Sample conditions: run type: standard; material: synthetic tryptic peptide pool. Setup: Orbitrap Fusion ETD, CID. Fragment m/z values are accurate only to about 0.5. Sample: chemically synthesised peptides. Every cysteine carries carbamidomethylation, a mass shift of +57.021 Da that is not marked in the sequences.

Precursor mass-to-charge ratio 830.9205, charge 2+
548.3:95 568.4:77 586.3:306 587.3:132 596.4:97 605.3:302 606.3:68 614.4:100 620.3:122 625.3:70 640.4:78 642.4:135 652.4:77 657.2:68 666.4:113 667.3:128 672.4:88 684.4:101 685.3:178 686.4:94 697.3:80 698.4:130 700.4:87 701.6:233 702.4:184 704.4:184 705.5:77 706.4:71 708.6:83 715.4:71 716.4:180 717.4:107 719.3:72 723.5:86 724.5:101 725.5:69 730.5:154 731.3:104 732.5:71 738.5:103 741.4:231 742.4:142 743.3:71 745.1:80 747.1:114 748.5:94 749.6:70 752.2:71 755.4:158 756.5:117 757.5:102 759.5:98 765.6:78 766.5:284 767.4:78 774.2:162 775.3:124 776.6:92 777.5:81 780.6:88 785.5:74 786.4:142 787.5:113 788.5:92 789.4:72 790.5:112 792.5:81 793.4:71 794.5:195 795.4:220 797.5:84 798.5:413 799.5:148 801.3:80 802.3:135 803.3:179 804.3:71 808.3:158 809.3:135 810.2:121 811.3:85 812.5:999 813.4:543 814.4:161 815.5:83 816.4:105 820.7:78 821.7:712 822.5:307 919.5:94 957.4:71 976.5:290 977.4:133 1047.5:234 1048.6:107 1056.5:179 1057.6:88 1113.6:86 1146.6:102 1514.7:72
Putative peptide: AAEATAVAGSGAVGGCLAK (prob. 0.99)
Chemical formula: C68H117N21O25S
Cleavages seen: 9 of 18
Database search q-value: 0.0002
Residues the ladder does not order: A2-A6, S10-A12, G15-A18
Interpreted peaks: precursor-H2O^2 at 821.7; a7 at 586.3; y6 at 605.3; y11 at 976.5; y12 at 1047.5; y18^2 at 795.4; y7 at 704.4; b13 at 1056.5; b8 at 685.3; y11 isotope at 977.4; b8-H2O at 667.3; y12 isotope at 1048.6; y13 at 1146.6; b7 at 614.4; b7-H2O at 596.4; y5 at 548.3; y10 at 919.5; b8 isotope at 686.4; b13 isotope at 1057.6; b14 at 1113.6; y7 isotope at 705.5; b18 at 1514.7; b12 at 957.4; y6 isotope at 606.3